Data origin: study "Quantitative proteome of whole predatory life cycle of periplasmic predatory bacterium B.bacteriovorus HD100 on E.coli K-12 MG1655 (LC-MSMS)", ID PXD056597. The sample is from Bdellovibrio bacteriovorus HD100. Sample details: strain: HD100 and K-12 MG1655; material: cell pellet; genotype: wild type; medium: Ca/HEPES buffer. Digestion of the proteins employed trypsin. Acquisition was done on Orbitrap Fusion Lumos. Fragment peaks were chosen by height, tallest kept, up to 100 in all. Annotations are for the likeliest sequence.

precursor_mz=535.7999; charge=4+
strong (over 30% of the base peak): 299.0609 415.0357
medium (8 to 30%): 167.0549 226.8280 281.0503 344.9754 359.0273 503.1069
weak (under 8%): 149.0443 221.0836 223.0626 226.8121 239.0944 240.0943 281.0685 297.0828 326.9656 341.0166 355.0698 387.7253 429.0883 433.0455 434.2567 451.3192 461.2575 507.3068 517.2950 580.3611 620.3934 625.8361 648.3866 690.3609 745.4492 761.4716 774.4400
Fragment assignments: b3 648.3866; y2 580.3611; y1 451.3192; b2-H2O 517.2950; y4 774.4400; b1 434.2567; y9^2+ 690.3609; y4^2+ 387.7253; y8^2+ 625.8361; y5^2+ 461.2575; b4 761.4716; a2 507.3068; a3 620.3934
Leading candidate: (+304.21)-ETLLESELFGHEK(+304.21)
Match confidence: good
Alternatives: -
Modified residues: a TMTpro tag on the N-terminus and a TMTpro tag on K13; Matched intensity: 10%; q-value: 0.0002; Measured neutral mass: 2139.170 Da; Order not shown by the fragments: T2-L3, S6-L8, G10-H11